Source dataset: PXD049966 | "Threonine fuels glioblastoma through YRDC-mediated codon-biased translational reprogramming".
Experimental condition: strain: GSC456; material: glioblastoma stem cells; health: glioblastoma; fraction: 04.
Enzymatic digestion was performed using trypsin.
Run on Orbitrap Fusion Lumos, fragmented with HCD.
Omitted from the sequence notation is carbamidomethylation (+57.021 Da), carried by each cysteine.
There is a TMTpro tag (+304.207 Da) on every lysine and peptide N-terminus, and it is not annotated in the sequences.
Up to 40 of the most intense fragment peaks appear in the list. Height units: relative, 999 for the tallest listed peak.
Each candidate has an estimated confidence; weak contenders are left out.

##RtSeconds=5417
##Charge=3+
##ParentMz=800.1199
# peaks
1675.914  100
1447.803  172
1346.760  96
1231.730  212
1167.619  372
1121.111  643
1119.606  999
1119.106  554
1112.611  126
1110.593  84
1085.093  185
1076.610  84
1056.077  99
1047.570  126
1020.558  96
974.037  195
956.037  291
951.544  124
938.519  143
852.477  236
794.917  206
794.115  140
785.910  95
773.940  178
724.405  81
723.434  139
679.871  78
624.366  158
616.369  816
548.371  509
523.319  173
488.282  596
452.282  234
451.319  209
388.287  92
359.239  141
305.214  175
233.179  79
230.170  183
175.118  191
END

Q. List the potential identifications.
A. FATVEVTDKPVDEALR
Estimated probability: 0.99

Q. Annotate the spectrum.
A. 175.118 y1, 359.239 y3, 488.282 y4, 1231.730 y8, 616.369 y8 2+, 1346.760 y9, 1447.803 y10, 724.405 y10 2+, 773.940 y11 2+, 1675.914 y12, 938.519 y14 2+, 974.037 y15 2+, 452.282 b1, 523.319 b2, 624.366 b3, 723.434 b4, 852.477 b5, 951.544 b6, 1167.619 b8, 956.037 b12 2+, 1020.558 b13 2+, 1056.077 b14 2+, 1112.611 b15 2+, 1047.570 b14-NH3 2+, 794.115 p-H2O 3+, 305.214 tag ion